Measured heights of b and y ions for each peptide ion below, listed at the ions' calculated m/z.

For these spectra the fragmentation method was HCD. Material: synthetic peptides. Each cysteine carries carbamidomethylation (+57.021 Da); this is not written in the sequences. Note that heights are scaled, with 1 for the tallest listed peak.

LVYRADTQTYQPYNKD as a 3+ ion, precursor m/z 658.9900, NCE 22
134.045 0.019 (y1)
213.160 0.154 (b2)
262.140 0.079 (y2)
318.653 0.225 (y5 2+)
359.698 0.005 (b6 2+)
376.183 0.087 (y3)
382.682 0.048 (y6 2+)
410.222 0.020 (b7 2+)
464.214 0.057 (y7 2+)
474.251 0.107 (b8 2+)
514.738 0.037 (y8 2+)
524.775 0.233 (b9 2+)
532.324 0.014 (b4)
539.246 0.035 (y4)
578.767 0.014 (y9 2+)
603.361 0.006 (b5)
606.306 0.114 (b10 2+)
629.291 0.009 (y10 2+)
636.299 1.000 (y5)
670.336 0.194 (b11 2+)
718.388 0.042 (b6)
718.862 0.015 (b12 2+)
764.357 0.152 (y6)
800.374 0.016 (y13 2+)
800.394 0.016 (b13 2+)
819.436 0.048 (b7)
857.415 0.010 (b14 2+)
881.905 0.231 (y14 2+)
921.463 0.004 (b15 2+)
927.421 0.114 (y7)
931.439 0.025 (y15 2+)
947.495 0.130 (b8)
1028.468 0.088 (y8)
1048.542 0.174 (b9)
1156.527 0.003 (y9)
1211.605 0.079 (b10)
1339.664 0.071 (b11)

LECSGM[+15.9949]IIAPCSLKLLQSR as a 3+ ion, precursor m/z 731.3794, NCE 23
175.119 0.019 (y1)
243.134 0.379 (b2)
372.740 0.017 (y6 2+)
390.210 0.019 (y3)
403.165 0.248 (b3)
490.197 0.077 (b4)
503.294 0.018 (y4)
547.218 0.022 (b5)
601.340 0.495 (y10 2+)
616.378 0.026 (y5)
636.858 0.535 (y11 2+)
693.400 0.591 (y12 2+)
694.253 0.030 (b6)
749.942 0.262 (y13 2+)
807.338 0.138 (b7)
823.460 0.121 (y14 2+)
851.971 0.445 (y15 2+)
895.487 0.597 (y16 2+)
920.422 0.087 (b8)
975.502 1.000 (y17 2+)
991.459 0.094 (b9)
1040.023 0.034 (y18 2+)
1201.672 0.084 (y10)

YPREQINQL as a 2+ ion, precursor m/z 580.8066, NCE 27
132.102 0.084 (y1)
260.160 0.270 (y2)
261.123 0.040 (b2)
337.666 0.109 (b5 2+)
374.203 0.184 (y3)
394.208 0.085 (b6 2+)
417.224 0.062 (b3)
451.230 0.521 (b7 2+)
487.287 0.020 (y4)
499.275 0.068 (y8 2+)
515.259 0.709 (b8 2+)
546.267 0.078 (b4)
615.346 0.008 (y5)
674.326 0.479 (b5)
744.389 0.006 (y6)
787.410 0.957 (b6)
900.490 0.061 (y7)
901.453 1.000 (b7)
997.543 0.082 (y8)
1029.511 0.176 (b8)

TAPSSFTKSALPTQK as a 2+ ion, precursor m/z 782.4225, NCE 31
147.113 0.066 (y1)
173.092 0.062 (b2)
270.145 0.013 (b3)
275.171 0.056 (y2)
357.177 0.007 (b4)
376.219 0.042 (y3)
444.209 0.007 (b5)
473.272 0.374 (y4)
586.356 0.047 (y5)
591.277 0.011 (b6)
604.338 0.059 (y11 2+)
647.854 0.057 (y12 2+)
657.393 0.035 (y6)
692.325 0.012 (b7)
696.380 1.000 (y13 2+)
709.370 0.005 (b14 2+)
731.899 0.068 (y14 2+)
744.425 0.119 (y7)
872.520 0.063 (y8)
907.452 0.012 (b9)
973.568 0.104 (y9)
978.489 0.018 (b10)
1091.573 0.070 (b11)
1120.636 0.048 (y10)
1207.668 0.039 (y11)
1294.700 0.042 (y12)
1391.753 0.078 (y13)

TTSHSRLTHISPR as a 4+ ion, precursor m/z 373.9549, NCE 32
175.119 0.162 (y1)
203.103 0.102 (b2)
236.648 0.023 (y4 2+)
272.172 0.280 (y2)
305.177 0.214 (y5 2+)
355.701 0.028 (y6 2+)
356.209 0.024 (y9 3+)
359.204 0.913 (y3)
392.209 0.028 (b7 2+)
401.895 0.686 (y10 3+)
430.906 1.000 (y11 3+)
442.733 0.036 (b8 2+)
464.588 0.479 (y12 3+)
472.288 0.578 (y4)
511.262 0.032 (b9 2+)
533.809 0.834 (y9 2+)
602.339 0.328 (y10 2+)
609.347 0.089 (y5)
645.855 0.096 (y11 2+)
783.411 0.034 (b7)

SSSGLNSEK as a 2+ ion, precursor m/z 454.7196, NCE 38
147.113 1.000 (y1)
175.071 0.405 (b2)
276.155 0.158 (y2)
363.187 0.564 (y3)
477.230 0.703 (y4)
590.314 0.240 (y5)
647.336 0.530 (y6)
734.368 0.615 (y7)
821.400 0.088 (y8)

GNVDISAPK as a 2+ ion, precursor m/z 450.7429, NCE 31
147.113 0.071 (y1)
172.072 0.678 (b2)
244.166 1.000 (y2)
271.140 0.049 (b3)
315.203 0.178 (y3)
365.211 0.008 (y7 2+)
386.167 0.024 (b4)
402.235 0.386 (y4)
499.251 0.007 (b5)
515.319 0.487 (y5)
630.346 0.773 (y6)
729.414 0.310 (y7)

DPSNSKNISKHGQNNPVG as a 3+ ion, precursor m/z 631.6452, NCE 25
175.108 0.013 (y2)
213.087 0.052 (b2)
272.160 0.415 (y3)
300.119 0.019 (b3)
386.203 0.039 (y4)
414.162 0.014 (b4)
428.712 0.015 (b8 2+)
472.228 0.014 (b9 2+)
500.246 0.010 (y5)
501.194 0.013 (b5)
536.275 0.057 (b10 2+)
604.805 0.028 (b11 2+)
633.315 0.027 (b12 2+)
685.326 0.011 (y7)
697.345 0.044 (b13 2+)
740.387 0.023 (y14 2+)
743.332 0.009 (b7)
754.366 0.144 (b14 2+)
797.408 0.042 (y15 2+)
811.388 1.000 (b15 2+)
822.385 0.018 (y8)
840.924 0.079 (y16 2+)

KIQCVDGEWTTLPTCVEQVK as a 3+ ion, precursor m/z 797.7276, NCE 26
147.113 0.029 (y1)
242.186 0.011 (b2)
246.181 0.013 (y2)
370.245 0.024 (b3)
374.240 0.017 (y3)
465.721 0.013 (b8 2+)
480.745 0.314 (y8 2+)
503.282 0.029 (y4)
530.276 0.009 (b4)
537.287 0.052 (y9 2+)
558.761 0.052 (b9 2+)
602.351 0.016 (y5)
609.285 0.035 (b10 2+)
629.344 0.040 (b5)
659.808 0.018 (b11 2+)
716.350 0.023 (b12 2+)
731.374 0.009 (y12 2+)
744.371 0.036 (b6)
762.381 0.048 (y6)
801.392 0.015 (b7)
863.429 0.048 (y7)
930.435 0.174 (b8)
931.454 0.054 (y16 2+)
960.482 1.000 (y8)
1073.566 0.072 (y9)
1116.514 0.068 (b9)
1174.614 0.061 (y10)
1217.562 0.022 (b10)
1275.661 0.021 (y11)
1318.610 0.050 (b11)
1431.694 0.059 (b12)

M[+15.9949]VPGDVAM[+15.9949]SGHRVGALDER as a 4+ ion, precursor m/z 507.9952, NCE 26
175.119 0.012 (y1)
247.111 0.072 (b2)
304.162 0.079 (y2)
472.233 0.017 (y13 3+)
505.256 0.012 (y14 3+)
516.212 0.006 (b5)
526.783 0.007 (y9 2+)
555.294 0.016 (y10 2+)
562.606 0.015 (y16 3+)
594.957 1.000 (y17 3+)
598.810 0.029 (y11 2+)
603.310 0.010 (y5)
672.328 0.026 (y12 2+)
707.846 0.033 (y13 2+)
757.381 0.017 (y14 2+)
814.894 0.013 (y15 2+)
843.405 0.038 (y16 2+)

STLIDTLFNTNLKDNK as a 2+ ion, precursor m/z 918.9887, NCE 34
147.113 0.183 (y1)
189.087 0.572 (b2)
261.156 0.688 (y2)
302.171 0.863 (b3)
376.183 0.613 (y3)
415.255 0.274 (b4)
504.278 0.709 (y4)
530.282 0.115 (b5)
547.285 0.065 (y9 2+)
617.362 0.305 (y5)
631.330 0.147 (b6)
711.865 0.058 (y12 2+)
731.401 0.279 (b13 2+)
731.405 0.279 (y6)
744.414 0.079 (b7)
824.949 0.072 (y14 2+)
832.452 0.383 (y7)
875.473 0.062 (y15 2+)
946.495 0.716 (y8)
1093.564 1.000 (y9)
1106.573 0.047 (b10)
1206.648 0.349 (y10)
1307.695 0.401 (y11)
1422.722 0.784 (y12)
1535.806 0.216 (y13)
1576.822 0.054 (b14)

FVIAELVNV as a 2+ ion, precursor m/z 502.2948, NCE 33
118.086 0.822 (y1)
232.129 0.836 (y2)
247.144 0.790 (b2)
360.228 0.537 (b3)
560.308 1.000 (b5)
673.392 0.376 (b6)

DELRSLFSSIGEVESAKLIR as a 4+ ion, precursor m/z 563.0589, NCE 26
175.119 0.012 (y1)
245.077 0.031 (b2)
257.635 0.007 (b4 2+)
288.203 0.008 (y2)
344.229 0.008 (y6 2+)
357.693 0.022 (b6 2+)
401.287 0.012 (y3)
405.575 0.052 (y11 3+)
408.751 0.016 (y7 2+)
431.227 0.045 (b7 2+)
434.586 0.006 (y12 3+)
458.285 0.063 (y8 2+)
463.596 0.022 (y13 3+)
474.743 0.027 (b8 2+)
512.619 0.021 (y14 3+)
514.262 0.009 (b4)
518.259 0.017 (b9 2+)
522.806 0.069 (y9 2+)
529.382 0.006 (y4)
551.317 1.000 (y10 2+)
600.419 0.007 (y5)
601.294 0.027 (b5)
607.859 0.228 (y11 2+)
631.358 0.013 (y17 3+)
651.375 0.209 (y12 2+)
669.053 0.095 (y18 3+)
687.451 0.030 (y6)
694.891 0.279 (y13 2+)
714.378 0.174 (b6)
768.425 0.068 (y14 2+)
816.494 0.046 (y7)
861.446 0.095 (b7)
915.562 0.018 (y8)
948.479 0.036 (b8)
1035.510 0.077 (b9)
1044.605 0.006 (y9)
1101.626 0.016 (y10)

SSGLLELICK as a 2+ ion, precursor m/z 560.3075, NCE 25
147.113 0.141 (y1)
175.071 0.383 (b2)
232.093 0.385 (b3)
307.143 0.399 (y2)
345.177 0.428 (b4)
388.223 0.077 (y6 2+)
420.228 0.230 (y3)
444.765 0.037 (y7 2+)
458.261 0.172 (b5)
473.276 0.072 (y8 2+)
516.792 0.071 (y9 2+)
533.312 0.308 (y4)
587.304 0.070 (b6)
662.354 0.728 (y5)
700.388 0.068 (b7)
775.438 1.000 (y6)
813.472 0.034 (b8)
888.522 0.097 (y7)
945.544 0.458 (y8)
973.502 0.022 (b9)
1032.576 0.023 (y9)